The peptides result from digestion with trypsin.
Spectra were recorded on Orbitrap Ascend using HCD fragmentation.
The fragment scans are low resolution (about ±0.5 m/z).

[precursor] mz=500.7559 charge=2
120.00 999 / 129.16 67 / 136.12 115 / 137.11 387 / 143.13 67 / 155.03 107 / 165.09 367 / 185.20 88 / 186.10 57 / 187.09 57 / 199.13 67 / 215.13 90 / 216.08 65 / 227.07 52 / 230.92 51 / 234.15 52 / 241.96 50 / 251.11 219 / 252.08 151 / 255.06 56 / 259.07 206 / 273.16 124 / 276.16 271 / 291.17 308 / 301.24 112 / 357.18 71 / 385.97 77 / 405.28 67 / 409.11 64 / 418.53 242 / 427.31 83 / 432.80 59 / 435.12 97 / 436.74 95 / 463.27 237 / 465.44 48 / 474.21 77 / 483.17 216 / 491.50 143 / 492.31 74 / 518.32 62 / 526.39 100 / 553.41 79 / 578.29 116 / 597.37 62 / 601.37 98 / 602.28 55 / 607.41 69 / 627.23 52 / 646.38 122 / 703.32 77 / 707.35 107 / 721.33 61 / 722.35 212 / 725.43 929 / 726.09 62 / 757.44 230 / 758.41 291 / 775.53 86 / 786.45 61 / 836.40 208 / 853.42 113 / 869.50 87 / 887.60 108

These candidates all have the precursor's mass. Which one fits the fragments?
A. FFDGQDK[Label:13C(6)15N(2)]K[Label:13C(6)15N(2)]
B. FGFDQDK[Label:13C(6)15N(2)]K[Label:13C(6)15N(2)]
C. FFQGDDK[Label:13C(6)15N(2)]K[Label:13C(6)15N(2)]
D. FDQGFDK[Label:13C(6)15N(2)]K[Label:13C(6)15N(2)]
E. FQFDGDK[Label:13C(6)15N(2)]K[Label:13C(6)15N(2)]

Candidate E. b and y ions matched in the spectrum: 4 for A, 4 for B, 5 for C, 5 for D and 8 for E.

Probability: 0.99
Annotation: y1-H2O 137.11, y1 155.03, b2-NH3 259.07, y2-H2O 273.16, b2 276.16, y2 291.17, b3-H2O 405.28, y7^2+ 427.31, y4 463.27, y5 578.29, y6-H2O 707.35, y6 725.43, y7-NH3 836.40, y7 853.42